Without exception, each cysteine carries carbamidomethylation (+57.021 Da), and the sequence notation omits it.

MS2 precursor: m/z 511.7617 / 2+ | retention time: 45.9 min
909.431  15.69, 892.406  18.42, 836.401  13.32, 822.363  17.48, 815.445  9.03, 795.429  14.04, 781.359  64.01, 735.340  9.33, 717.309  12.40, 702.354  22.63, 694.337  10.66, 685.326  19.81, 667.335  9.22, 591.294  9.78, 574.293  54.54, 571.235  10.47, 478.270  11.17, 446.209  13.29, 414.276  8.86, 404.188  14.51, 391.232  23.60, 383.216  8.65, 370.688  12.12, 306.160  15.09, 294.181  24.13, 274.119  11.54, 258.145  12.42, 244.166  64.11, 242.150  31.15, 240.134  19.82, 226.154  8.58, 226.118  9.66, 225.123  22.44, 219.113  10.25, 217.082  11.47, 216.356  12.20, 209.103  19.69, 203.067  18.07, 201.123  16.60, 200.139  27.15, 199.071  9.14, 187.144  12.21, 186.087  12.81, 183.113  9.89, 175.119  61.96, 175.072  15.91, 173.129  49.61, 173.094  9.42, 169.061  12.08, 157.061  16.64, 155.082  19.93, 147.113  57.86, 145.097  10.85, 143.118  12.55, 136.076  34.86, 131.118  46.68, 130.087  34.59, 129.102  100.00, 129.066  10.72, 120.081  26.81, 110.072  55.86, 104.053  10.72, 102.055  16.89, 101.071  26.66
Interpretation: IQSSESFPK
Confidence: 0.99
Calculated mass: 1021.5080 Da; Explained intensity: 39%; Backbone bonds with an ion: 7 of 8; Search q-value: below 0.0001; Source protein: Triple functional domain protein (TRIO, O75962); Position in protein: 286-294; Protein's organism: Homo sapiens; Observed mass: 1021.509 Da; Residues the ladder does not order: S4-E5
Peak assignments:
m/z 101.071: imm Q
m/z 102.055: imm E
m/z 120.081: imm F
m/z 129.102: y1-H2O
m/z 130.087: y1-NH3
m/z 147.113: y1
m/z 225.123: b2-NH3
m/z 226.154: y2-H2O
m/z 242.150: b2
m/z 244.166: y2
m/z 391.232: y3
m/z 446.209: y8-H2O²⁺
m/z 478.270: y4
m/z 694.337: y6
m/z 781.359: y7
m/z 892.406: y8-NH3
m/z 909.431: y8

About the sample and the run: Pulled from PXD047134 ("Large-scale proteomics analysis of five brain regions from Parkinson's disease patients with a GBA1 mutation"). The analysed material came from Homo sapiens. Sample conditions: material: brain tissue; clinical group: idiopathic Parkinson's disease. Peptides were produced with trypsin as the protease. The measurements used Q Exactive HF as the mass spectrometer and HCD for fragmentation.